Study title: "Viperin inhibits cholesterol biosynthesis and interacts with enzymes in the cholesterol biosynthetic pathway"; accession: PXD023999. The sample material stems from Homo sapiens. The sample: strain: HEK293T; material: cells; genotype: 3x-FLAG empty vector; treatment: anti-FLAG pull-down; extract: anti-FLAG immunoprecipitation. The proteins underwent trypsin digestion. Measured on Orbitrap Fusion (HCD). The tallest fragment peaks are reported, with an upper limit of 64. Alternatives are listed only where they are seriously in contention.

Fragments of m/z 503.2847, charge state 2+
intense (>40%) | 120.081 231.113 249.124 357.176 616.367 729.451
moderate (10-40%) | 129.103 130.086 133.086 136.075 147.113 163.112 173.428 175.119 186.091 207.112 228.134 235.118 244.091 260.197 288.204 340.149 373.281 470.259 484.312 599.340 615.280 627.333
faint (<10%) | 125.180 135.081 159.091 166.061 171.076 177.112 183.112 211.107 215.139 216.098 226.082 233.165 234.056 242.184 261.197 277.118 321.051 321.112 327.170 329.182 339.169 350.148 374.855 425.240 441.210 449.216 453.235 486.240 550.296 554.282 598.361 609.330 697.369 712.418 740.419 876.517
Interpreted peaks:
* 147.113 = y1 +K
* 260.197 = y2 +L
* 373.281 = y3 +L
* 616.367 = y5 +NE
* 729.451 = y6 +L
* 876.517 = y7 +F
* 277.118 = b2 +EF
* 129.103 = y1-H2O
* 130.086 = y1-NH3
* 242.184 = y2-H2O
* 484.312 = y4-H2O
* 598.361 = y5-H2O
* 599.340 = y5-NH3
* 712.418 = y6-NH3
* 486.240 = b4-H2O
* 615.280 = b5-H2O
* 249.124 = a2
* 216.098 = int NE-CO
* 226.082 = int NE-H2O
* 228.134 = int LN
* 244.091 = int NE
* 339.169 = int LNE-H2O
* 357.176 = int LNE
* 470.259 = int LNEL
* 120.081 = immonium F
Call: EFLNELLK
Confidence: 0.99
Could also be: none
Modifications: none
Chemical formula: C47H76N10O14
Precursor mass error: +0.6 ppm
Backbone bonds with an ion: 6 of 7
Source protein: Ubiquitin-protein ligase E3C (UBE3C, Q15386)
Species: Homo sapiens
Stretches of unproven order: N4-E5